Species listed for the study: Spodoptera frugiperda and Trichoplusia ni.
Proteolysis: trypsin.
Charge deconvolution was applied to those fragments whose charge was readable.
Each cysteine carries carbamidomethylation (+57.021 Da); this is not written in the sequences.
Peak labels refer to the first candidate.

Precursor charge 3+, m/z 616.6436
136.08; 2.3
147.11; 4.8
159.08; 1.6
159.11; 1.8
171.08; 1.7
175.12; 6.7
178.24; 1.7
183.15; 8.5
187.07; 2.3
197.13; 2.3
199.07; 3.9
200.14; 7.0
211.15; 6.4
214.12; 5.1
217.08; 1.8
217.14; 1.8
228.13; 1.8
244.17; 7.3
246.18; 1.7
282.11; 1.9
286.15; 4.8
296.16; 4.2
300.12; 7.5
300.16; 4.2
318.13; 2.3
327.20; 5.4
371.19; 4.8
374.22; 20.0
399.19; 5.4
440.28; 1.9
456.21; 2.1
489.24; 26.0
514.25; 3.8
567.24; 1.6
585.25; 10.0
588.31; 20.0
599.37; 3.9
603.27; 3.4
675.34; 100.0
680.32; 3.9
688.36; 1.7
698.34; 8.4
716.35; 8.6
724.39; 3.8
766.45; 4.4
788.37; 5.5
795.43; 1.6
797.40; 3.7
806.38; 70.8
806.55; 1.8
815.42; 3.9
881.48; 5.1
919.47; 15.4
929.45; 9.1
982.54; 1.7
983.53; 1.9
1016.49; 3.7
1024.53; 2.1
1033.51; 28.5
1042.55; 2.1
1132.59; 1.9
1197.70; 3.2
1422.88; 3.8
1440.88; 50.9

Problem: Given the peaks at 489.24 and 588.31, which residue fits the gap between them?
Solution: It works out to 99.07, which fits valine (V) (residue mass 99.07).

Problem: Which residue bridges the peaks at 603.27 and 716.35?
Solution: With a residue mass of 113.08, leucine or isoleucine (L/I) matches the gap of 113.08.

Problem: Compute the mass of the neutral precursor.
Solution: 1846.909 Da, i.e. (m/z − 1.00728) × 3.

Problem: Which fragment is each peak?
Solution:
ion	m/z
internal GE-CO	159.08
y1	175.12
internal GE	187.07
b2-H2O	199.07
internal NL-CO	200.14
internal VN	214.12
b2	217.08
internal NL	228.13
b3-H2O	300.12
internal GEI	300.16
b3	318.13
internal IVN	327.20
y3	374.22
b4-H2O	399.19
internal IVNL	440.28
b5-H2O	456.21
y4	489.24
b6-H2O	585.25
y5	588.31
b6	603.27
y6	675.34
a7	688.36
b7-H2O	698.34
b7	716.35
y7-H2O	788.37
b8-H2O	797.40
y7	806.38
b8	815.42
y8	919.47
b9	929.45
y9-NH3	1016.49
b10-H2O	1024.53
y9	1033.51
b10	1042.55
y10	1132.59

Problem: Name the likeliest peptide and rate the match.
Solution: ESTVGEIVNLMSVDAQR
Certainty: 0.99
Could also be: -

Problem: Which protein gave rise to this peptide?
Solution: ABC-type glutathione-S-conjugate transporter (LOC118265427, A0A9R0CYZ4, Spodoptera frugiperda), residues 403 to 419 (other genes whose proteins hold it: 2).

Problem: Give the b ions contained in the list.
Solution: b2, b3, b6, b7, b8, b9 and b10.